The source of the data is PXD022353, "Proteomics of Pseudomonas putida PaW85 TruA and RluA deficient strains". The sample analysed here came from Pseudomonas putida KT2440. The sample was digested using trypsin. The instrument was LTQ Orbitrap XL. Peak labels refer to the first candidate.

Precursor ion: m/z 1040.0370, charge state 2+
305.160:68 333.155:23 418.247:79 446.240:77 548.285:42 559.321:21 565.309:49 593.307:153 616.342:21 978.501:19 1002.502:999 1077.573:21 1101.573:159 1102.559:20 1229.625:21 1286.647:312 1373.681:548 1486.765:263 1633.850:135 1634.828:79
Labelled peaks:
| m/z | ion |
|---|---|
| 305.160 | a_4+ |
| 333.155 | b_4+ |
| 418.247 | a_5+ |
| 446.240 | b_5+ |
| 559.321 | y_5+ |
| 565.309 | a_6+ |
| 593.307 | b_6+ |
| 616.342 | y_6+ |
| 978.501 | b_10+ |
| 1002.502 | y_10+ |
| 1077.573 | b_11+ |
| 1101.573 | y_11+ |
| 1229.625 | y_12+ |
| 1286.647 | y_13+ |
| 1373.681 | y_14+ |
| 1486.765 | y_15+ |
| 1633.850 | y_16+ |
Candidate peptides:
1) AGGFLFLSGQVPMSAGGEVVR | 99%
Molecular formula: C93H147N25O27S; Calculated mass: 2078.0619 Da; Error: -1.2 ppm; Explained intensity: 95%; Bond coverage: 10 of 20; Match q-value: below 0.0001; Organism: Pseudomonas putida